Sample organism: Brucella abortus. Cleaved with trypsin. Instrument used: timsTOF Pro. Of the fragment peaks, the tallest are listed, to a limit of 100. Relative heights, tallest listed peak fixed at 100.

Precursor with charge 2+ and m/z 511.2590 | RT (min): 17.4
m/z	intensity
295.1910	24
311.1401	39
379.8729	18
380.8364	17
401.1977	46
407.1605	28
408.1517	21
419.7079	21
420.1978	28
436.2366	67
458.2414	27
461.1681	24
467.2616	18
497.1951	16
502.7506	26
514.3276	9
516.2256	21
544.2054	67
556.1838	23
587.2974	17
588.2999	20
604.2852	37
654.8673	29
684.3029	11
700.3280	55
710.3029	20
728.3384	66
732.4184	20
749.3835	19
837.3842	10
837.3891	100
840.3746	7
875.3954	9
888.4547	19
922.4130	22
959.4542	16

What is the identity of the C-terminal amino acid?
K, lysine.

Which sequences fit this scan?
{"ALHNEYFK": 0.98}

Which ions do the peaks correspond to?
436.24 [b4], 502.75 [precursor-17^2], 700.33 [y5], 728.34 [b6], 837.39 [y6], 875.40 [b7]

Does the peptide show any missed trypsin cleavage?
The peptide contains none.

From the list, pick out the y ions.
y5 and y6.